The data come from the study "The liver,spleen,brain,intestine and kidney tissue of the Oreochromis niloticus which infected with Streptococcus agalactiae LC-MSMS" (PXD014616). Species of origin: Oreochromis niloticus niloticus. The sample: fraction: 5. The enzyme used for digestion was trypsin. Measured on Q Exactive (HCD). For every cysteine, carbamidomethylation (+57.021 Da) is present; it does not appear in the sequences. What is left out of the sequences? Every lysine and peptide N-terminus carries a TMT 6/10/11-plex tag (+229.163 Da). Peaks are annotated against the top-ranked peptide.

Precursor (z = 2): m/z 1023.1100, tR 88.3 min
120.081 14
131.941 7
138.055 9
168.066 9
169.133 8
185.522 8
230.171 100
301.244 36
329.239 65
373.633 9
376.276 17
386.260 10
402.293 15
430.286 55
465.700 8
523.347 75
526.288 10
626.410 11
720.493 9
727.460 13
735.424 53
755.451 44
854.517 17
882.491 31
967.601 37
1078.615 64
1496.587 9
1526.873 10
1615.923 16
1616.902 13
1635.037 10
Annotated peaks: 376.28 -> y1; 523.35 -> y2; 735.42 -> y4; 882.49 -> y5; 1078.62 -> y7; 1615.92 -> y12; 329.24 -> b1; 430.29 -> b2; 626.41 -> b4; 755.45 -> b5; 854.52 -> b6; 967.60 -> b7; 301.24 -> a1; 402.29 -> a2; 727.46 -> a5; 120.08 -> immonium F; 230.17 -> cleaved tag
Assignment: VTPVEVLPVFPDFK
Chance of being right: 0.99
Modified residues: only the fixed ones
Species: Oreochromis niloticus
Order taken from the database: P3-V4, P8-V9, P11-D12